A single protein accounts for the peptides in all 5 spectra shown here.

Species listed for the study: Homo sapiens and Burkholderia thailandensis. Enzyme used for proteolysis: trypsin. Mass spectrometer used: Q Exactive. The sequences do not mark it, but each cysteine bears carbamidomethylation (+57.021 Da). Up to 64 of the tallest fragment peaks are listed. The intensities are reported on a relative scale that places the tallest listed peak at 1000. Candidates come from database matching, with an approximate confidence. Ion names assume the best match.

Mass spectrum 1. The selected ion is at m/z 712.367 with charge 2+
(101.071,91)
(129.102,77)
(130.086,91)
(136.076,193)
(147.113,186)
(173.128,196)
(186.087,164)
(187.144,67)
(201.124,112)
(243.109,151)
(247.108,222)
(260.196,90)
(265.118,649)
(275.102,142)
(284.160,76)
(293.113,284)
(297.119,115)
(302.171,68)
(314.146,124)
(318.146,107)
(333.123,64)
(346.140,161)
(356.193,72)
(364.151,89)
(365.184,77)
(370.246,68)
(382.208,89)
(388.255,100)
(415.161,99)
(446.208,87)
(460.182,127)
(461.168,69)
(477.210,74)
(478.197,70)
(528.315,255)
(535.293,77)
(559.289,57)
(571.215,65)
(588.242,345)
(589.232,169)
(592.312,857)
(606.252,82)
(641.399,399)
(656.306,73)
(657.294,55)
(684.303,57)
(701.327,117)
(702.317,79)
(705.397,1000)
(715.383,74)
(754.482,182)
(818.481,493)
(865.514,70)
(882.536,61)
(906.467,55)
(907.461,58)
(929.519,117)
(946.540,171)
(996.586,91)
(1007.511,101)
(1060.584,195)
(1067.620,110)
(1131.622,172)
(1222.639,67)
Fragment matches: [(147.11, "y1"), (260.20, "y2"), (388.26, "y3"), (535.29, "y4"), (592.31, "y5"), (705.40, "y6"), (818.48, "y7"), (946.54, "y8"), (1060.58, "y9"), (1131.62, "y10"), (293.11, "b2"), (364.15, "b3"), (478.20, "b4"), (606.25, "b5"), (129.10, "y1-H2O"), (130.09, "y1-NH3"), (370.25, "y3-H2O"), (528.32, "y5-CH4SO"), (641.40, "y6-CH4SO"), (754.48, "y7-CH4SO"), (882.54, "y8-CH4SO"), (929.52, "y8-NH3"), (996.59, "y9-CH4SO"), (1067.62, "y10-CH4SO"), (275.10, "b2-H2O"), (346.14, "b3-H2O"), (460.18, "b4-H2O"), (461.17, "b4-NH3"), (588.24, "b5-H2O"), (589.23, "b5-NH3"), (701.33, "b6-H2O"), (702.32, "b6-NH3"), (265.12, "a2"), (186.09, "internal AN"), (243.11, "internal NQ"), (314.15, "internal ANQ"), (318.15, "internal LGM(+15.99)"), (333.12, "internal GM(+15.99)Q"), (356.19, "internal NQI"), (446.21, "internal LGM(+15.99)Q"), (477.21, "internal YANQ"), (101.07, "Imm-Q"), (136.08, "Imm-Y")]
Shortlist:
1. EYANQILGM(+15.99)QLK 99%

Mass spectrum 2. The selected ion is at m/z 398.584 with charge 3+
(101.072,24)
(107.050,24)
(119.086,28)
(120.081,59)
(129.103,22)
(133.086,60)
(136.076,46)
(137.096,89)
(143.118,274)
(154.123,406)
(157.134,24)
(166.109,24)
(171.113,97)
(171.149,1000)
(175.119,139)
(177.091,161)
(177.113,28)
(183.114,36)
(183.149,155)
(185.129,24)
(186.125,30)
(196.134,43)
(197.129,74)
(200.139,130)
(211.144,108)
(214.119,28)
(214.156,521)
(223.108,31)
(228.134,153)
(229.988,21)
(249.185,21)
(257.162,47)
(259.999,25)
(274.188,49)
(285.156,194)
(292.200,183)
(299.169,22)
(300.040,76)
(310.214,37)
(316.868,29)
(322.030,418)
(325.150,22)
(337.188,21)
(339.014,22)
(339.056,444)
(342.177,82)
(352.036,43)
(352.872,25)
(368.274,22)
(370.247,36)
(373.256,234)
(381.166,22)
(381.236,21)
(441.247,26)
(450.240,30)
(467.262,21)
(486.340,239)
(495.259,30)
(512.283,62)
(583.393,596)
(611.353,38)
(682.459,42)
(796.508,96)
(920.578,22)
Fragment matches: [(175.12, "y1"), (274.19, "y2"), (373.26, "y3"), (486.34, "y4"), (583.39, "y5"), (292.20, "y5++"), (682.46, "y6"), (796.51, "y7"), (171.11, "b2"), (285.16, "b3"), (512.28, "b5"), (611.35, "b6"), (495.26, "b5-NH3"), (143.12, "a2"), (257.16, "a3"), (310.21, "internal VPL"), (342.18, "internal NLN"), (441.25, "internal VNLN")]
Shortlist:
1. AVNLNVPLVVR 99%

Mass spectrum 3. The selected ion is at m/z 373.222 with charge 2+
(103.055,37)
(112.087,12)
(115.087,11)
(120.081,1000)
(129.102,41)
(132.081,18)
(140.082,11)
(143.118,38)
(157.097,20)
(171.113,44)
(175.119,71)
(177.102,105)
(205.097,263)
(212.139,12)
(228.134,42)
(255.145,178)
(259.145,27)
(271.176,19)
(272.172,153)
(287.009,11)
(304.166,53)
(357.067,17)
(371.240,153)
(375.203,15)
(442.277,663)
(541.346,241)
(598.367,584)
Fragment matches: [(175.12, "y1"), (272.17, "y2"), (371.24, "y3"), (442.28, "y4"), (541.35, "y5"), (271.18, "y5++"), (598.37, "y6"), (205.10, "b2"), (304.17, "b3"), (375.20, "b4"), (255.15, "y2-NH3"), (177.10, "a2"), (129.10, "internal GV-CO"), (143.12, "internal VA-CO"), (157.10, "internal GV"), (171.11, "internal VA"), (228.13, "internal GVA"), (112.09, "Imm-R-NH3"), (120.08, "Imm-F")]
Shortlist:
1. FGVAVPR 99%

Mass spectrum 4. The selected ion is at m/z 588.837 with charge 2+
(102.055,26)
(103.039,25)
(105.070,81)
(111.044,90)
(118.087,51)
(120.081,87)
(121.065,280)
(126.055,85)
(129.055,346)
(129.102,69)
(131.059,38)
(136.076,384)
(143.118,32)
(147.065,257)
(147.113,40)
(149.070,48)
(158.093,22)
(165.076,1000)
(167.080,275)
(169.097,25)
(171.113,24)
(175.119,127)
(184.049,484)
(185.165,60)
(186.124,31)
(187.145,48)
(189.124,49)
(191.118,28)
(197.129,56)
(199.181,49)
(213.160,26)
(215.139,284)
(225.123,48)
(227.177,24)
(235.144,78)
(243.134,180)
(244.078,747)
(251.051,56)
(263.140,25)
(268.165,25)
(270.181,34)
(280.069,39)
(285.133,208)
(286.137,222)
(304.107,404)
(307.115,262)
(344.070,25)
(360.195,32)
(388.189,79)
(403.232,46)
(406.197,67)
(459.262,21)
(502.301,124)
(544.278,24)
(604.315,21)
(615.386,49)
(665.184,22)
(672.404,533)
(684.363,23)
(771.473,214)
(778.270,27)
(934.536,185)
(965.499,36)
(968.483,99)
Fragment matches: [(175.12, "y1"), (403.23, "y3"), (502.30, "y4"), (615.39, "y5"), (672.40, "y6"), (771.47, "y7"), (934.54, "y8"), (243.13, "b2"), (406.20, "b3"), (158.09, "y1-NH3"), (459.26, "y8-NH3++"), (225.12, "b2-H2O"), (388.19, "b3-H2O"), (544.28, "b5-H2O"), (102.06, "a1"), (215.14, "a2"), (270.18, "internal VGI"), (136.08, "Imm-Y")]
Shortlist:
1. ELYVGIVIDR 99%

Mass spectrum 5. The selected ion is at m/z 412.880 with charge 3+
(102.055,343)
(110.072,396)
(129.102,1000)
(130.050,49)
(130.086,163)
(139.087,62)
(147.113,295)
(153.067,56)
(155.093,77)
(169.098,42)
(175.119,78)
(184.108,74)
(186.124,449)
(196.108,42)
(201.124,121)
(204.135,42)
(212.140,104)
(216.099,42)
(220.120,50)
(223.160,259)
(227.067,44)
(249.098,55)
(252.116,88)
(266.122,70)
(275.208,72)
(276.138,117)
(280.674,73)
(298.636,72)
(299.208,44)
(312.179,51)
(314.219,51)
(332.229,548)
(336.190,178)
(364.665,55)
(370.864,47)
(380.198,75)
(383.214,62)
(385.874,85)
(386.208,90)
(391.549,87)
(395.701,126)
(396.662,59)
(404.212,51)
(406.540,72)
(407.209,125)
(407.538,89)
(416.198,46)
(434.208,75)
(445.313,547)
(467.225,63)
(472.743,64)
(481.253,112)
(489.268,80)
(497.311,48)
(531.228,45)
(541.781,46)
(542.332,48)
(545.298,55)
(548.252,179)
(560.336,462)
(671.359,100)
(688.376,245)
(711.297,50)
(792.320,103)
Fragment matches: [(147.11, "y1"), (275.21, "y2"), (332.23, "y3"), (445.31, "y4"), (223.16, "y4++"), (560.34, "y5"), (280.67, "y5++"), (481.25, "y9++"), (545.30, "y10++"), (276.14, "b2"), (434.21, "b4"), (548.25, "b5"), (792.32, "b7"), (396.66, "b7++"), (129.10, "y1-H2O"), (130.09, "y1-NH3"), (314.22, "y3-H2O"), (542.33, "y5-H2O"), (336.19, "y6-H2O++"), (472.74, "y9-NH3++"), (212.14, "b2-CH4SO"), (416.20, "b4-H2O"), (531.23, "b5-NH3"), (391.55, "precursor-CH4SO+++"), (407.21, "precursor-NH3+++"), (186.12, "internal KG"), (216.10, "internal TN"), (299.21, "internal LGK"), (102.06, "Imm-E")]
Shortlist:
1. M(+15.99)KGTNEDLGKK 99%

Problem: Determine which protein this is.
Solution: Succinate--CoA ligase [ADP-forming] subunit beta (sucC, Q2T0U7, Burkholderia thailandensis).

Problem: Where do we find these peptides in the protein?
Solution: FGVAVPR (15-21), EYANQILGMQLK (71-82), ELYVGIVIDR (107-116), AVNLNVPLVVR (338-348), MKGTNEDLGKK (349-359).

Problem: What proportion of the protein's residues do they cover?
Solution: A total of 51 of 388 residues (13%).